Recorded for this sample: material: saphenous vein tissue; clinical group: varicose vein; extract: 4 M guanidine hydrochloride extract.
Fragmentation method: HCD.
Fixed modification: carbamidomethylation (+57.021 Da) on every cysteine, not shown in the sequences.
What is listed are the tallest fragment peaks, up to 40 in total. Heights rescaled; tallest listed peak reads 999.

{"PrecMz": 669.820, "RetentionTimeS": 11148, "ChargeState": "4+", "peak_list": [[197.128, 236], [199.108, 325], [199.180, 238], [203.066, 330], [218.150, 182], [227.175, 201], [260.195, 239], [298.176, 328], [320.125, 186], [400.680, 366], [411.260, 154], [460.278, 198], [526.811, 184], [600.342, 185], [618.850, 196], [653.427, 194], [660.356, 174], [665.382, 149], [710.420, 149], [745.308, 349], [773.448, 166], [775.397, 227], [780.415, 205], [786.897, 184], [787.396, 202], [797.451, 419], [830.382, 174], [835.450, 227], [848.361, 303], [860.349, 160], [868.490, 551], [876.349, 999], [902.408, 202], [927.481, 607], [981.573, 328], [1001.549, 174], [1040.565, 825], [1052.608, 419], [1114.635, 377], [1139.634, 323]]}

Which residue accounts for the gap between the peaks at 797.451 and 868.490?
Observed difference: 71.039. Matching residue: alanine (A). Residue mass: 71.037.

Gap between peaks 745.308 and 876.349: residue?
The gap amounts to 131.041; the matching residue is methionine (M) at residue mass 131.040.

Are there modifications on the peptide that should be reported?
No, there is none to report.

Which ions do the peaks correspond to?
199.180 [int(LI-CO)] | 203.066 [b2+] | 218.150 [y2+] | 227.175 [int(LI)] | 460.278 [y4+] | 526.811 [y10++] | 600.342 [y11++] | 710.420 [y6+] | 745.308 [b7+] | 786.897 [y14++] | 787.396 [y14++ 13C] | 797.451 [y7+] | 848.361 [a8+] | 868.490 [y8+] | 876.349 [b8+] | 981.573 [y9+] | 1052.608 [y10+]

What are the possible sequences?
* SDVDRDGMLDDEEFALASHLIEAK - 99%

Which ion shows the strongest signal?
The peak at m/z 876.349 is the ion b8+, which here means the first 8 residues (SDVDRDGM), charge 1+.

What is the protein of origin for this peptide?
EH domain-containing protein 2 (EHD2, Q9NZN4), residues 493 to 516.

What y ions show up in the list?
y2, y4, y6, y7, y8, y9, y10, y11 and y14.